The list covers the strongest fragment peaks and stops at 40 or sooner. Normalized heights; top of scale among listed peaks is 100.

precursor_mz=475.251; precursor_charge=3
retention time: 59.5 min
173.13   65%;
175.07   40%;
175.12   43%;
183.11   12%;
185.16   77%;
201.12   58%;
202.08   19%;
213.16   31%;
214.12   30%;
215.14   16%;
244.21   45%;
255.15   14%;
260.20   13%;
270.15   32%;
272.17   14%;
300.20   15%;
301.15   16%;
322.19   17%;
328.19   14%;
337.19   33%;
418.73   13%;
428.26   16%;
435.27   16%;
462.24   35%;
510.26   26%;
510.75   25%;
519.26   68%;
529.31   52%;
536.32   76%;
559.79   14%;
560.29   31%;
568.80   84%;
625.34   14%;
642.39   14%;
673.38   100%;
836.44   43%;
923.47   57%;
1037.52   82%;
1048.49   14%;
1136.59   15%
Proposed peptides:
  SSIVNSYHTLFR	99%
Formula: C64H98N18O19 | Explained intensity: 86% | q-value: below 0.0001 | Precursor neutral mass: 1422.731 Da | Residues the ladder does not order: none
Annotated peaks:
673.38  y5
568.80  y9 2+
1037.52  y8
185.16  internal IV-CO
536.32  y4
519.26  y8 2+
173.13  internal SI-CO
201.12  internal SI
923.47  y7
175.12  y1
836.44  y6
175.07  b2
462.24  y7 2+
337.19  y5 2+
270.15  b3-H2O
560.29  y9-NH3 2+
213.16  internal IV
214.12  internal VN
510.26  y8-H2O 2+
510.75  y8-NH3 2+
202.08  internal NS
322.19  y2
215.14  internal TL
435.27  y3
301.15  internal VNS
1136.59  y9
328.19  y5-H2O 2+
559.79  y9-H2O 2+
625.34  y10 2+
418.73  y6 2+
183.11  internal SI-H2O

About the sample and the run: Derived from Entamoeba histolytica HM-1:IMSS. Enzyme used for proteolysis: trypsin. Data acquired on Orbitrap Fusion Lumos.